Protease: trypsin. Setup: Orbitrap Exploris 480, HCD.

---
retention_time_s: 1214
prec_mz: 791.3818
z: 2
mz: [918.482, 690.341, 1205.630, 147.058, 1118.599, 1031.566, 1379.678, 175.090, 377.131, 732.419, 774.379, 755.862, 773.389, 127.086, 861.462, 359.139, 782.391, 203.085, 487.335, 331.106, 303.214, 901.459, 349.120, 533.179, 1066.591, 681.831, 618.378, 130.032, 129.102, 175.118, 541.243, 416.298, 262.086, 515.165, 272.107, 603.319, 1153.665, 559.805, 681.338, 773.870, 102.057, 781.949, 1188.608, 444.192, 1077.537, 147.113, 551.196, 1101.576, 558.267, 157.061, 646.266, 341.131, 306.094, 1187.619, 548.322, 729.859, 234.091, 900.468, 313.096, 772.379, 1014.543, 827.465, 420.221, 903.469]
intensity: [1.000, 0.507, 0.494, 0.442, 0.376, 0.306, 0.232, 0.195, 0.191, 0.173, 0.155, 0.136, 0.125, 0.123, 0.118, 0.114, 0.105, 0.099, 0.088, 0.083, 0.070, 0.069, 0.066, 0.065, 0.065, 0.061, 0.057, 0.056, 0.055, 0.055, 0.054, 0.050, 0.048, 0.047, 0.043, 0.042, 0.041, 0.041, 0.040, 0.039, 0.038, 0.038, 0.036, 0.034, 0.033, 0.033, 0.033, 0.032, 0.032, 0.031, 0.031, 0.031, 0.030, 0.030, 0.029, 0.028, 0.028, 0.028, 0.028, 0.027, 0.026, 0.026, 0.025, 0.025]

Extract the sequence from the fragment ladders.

Taking the precursor at m/z 791.3818 with its charge of 2+, we get a neutral mass of 1580.749 Da.

Reading from the C-terminal end, the y series starts at water plus a proton (19.018):
y1 147.113: +128.095 = K
y2 303.214: +156.101 = R
y3 416.298: +113.084 = L/I
y4 487.335: +71.037 = A
y5 618.378: +131.043 = M
y6 732.419: +114.041 = N
y7 861.462: +129.043 = E
y8 918.482: +57.020 = G
y9 1031.566: +113.084 = L/I
y10 1118.599: +87.033 = S
y11 1205.630: +87.031 = S
y(n) 1379.678: +174.048 = a gap consistent with A + C, or S + S
Gap between the last y ion and the whole peptide (MH+): 202.08 = a gap consistent with A + M, or C + V, or D + S, or T + T

From a start of one proton (1.007), the b ions read from the N-terminal end:
b2 203.085: +202.078 = a gap consistent with A + M, or C + V, or D + S, or T + T
b(n) 377.131: +174.046 = a gap consistent with A + C, or S + S
b(n) 551.196: +174.065 = a gap consistent with A + C, or S + S

These singly charged ions give only part of the sequence: {202.078}{174.046}SSLGENMALRK. I and L are not distinguished.

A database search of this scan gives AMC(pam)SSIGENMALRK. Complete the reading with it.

Gap 202.078 -> AM (202.078)
Gap 174.046 -> C(pam) (174.046)
The peptide's calculated mass is 1580.747 Da.

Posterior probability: 90%
Assigned peaks: {"y1": 147.113, "y2": 303.214, "y3": 416.298, "y4": 487.335, "y5": 618.378, "y6": 732.419, "y7": 861.462, "y8": 918.482, "y9": 1031.566, "y10": 1118.599, "y10++": 559.805, "y11": 1205.630, "y11++": 603.319, "y12": 1379.678, "y12++": 690.341, "y13++": 755.862, "b2": 203.085, "b3": 377.131, "b5": 551.196, "y1-H2O": 129.102, "y8-H2O": 900.468, "y8-NH3": 901.459, "y9-NH3": 1014.543, "y10-NH3": 1101.576, "y11-H2O": 1187.619, "y11-NH3": 1188.608, "y12-H2O++": 681.338, "y12-NH3++": 681.831, "b5-H2O": 533.179, "b6-H2O": 646.266, "a2": 175.090, "internal-C(pam)S-CO": 234.091, "internal-C(pam)S": 262.086, "internal-MC(pam)": 306.094, "internal-C(pam)SS-H2O": 331.106, "internal-C(pam)SS": 349.120, "E immonium": 102.057}